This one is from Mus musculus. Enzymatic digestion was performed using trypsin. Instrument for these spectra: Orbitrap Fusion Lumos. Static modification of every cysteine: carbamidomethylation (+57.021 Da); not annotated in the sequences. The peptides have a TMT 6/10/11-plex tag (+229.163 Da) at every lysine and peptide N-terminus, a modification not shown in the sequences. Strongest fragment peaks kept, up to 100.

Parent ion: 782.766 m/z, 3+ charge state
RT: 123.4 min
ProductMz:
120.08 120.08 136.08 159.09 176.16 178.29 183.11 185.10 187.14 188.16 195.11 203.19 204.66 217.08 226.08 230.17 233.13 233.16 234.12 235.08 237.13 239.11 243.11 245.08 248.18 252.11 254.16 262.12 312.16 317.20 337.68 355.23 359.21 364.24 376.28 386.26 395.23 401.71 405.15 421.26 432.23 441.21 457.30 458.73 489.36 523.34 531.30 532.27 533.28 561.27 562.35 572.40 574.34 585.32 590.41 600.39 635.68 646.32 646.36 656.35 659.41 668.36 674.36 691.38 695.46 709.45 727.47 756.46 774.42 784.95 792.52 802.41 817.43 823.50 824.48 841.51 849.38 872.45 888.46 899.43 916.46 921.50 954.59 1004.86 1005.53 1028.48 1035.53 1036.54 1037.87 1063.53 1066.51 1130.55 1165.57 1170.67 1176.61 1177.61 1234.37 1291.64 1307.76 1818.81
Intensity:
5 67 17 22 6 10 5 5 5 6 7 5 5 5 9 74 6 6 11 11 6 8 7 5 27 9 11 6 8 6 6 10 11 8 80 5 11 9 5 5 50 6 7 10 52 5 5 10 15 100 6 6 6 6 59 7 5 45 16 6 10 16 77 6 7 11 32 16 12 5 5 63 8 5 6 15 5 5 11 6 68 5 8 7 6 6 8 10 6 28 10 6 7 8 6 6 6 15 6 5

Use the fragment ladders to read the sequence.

The neutral mass calculated from the precursor m/z 782.766 and charge 3+ is 2345.276 Da.

From the C-terminus, the y series, with water plus one proton (19.018) as its origin:
y1 376.28: +357.26 = K(+229.16)
y2 489.36: +113.08 = L/I
y3 590.41: +101.05 = T
y4 727.47: +137.06 = H
y5 841.51: +114.04 = N
y6 954.59: +113.08 = L/I
y8 1170.67: +216.08 = perhaps D + T, or E + S (order unknown)
The gap from the last y ion to the whole peptide (MH+) is 1175.61, which corresponds to residues left unassigned

b series | from N-terminus | start H+ (1.007):
b1 317.20: +316.19 = S with the terminal +229.16
b2 432.23: +115.03 = D
b3 561.27: +129.04 = E
b4 674.36: +113.09 = L/I
b5 802.41: +128.05 = Q
b6 916.46: +114.05 = N
b7 1063.53: +147.07 = F
b8 1176.61: +113.08 = L/I
b9 1291.64: +115.03 = D

From b 1291.64, y 954.59 and the neutral mass: 101.06 = T

This spectrum was matched to SDEIQNFIDTLNHTLK, which has a computed mass of 2345.263 Da. The masses do not tell L from I, so that choice is not read from the ladders.

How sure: almost certain
Fragment annotation: 120.08 -> imm. F, 217.08 -> internal DT, 230.17 -> tag ion, 234.12 -> internal NF-CO, 239.11 -> internal HT, 243.11 -> internal QN, 245.08 -> internal DE, 252.11 -> internal NH, 262.12 -> internal NF, 317.20 -> b1, 355.23 -> y4-H2O++, 364.24 -> y4++, 376.28 -> y1, 421.26 -> y5++, 432.23 -> b2, 489.36 -> y2, 533.28 -> a3, 561.27 -> b3, 572.40 -> y3-H2O, 590.41 -> y3, 646.36 -> a4, 656.35 -> b4-H2O, 674.36 -> b4, 709.45 -> y4-H2O, 727.47 -> y4, 774.42 -> a5, 802.41 -> b5, 823.50 -> y5-H2O, 824.48 -> y5-NH3, 841.51 -> y5, 888.46 -> a6, 899.43 -> b6-NH3, 916.46 -> b6, 954.59 -> y6, 1035.53 -> a7, 1036.54 -> a7 isotope, 1063.53 -> b7, 1170.67 -> y8, 1176.61 -> b8, 1177.61 -> b8 isotope, 1291.64 -> b9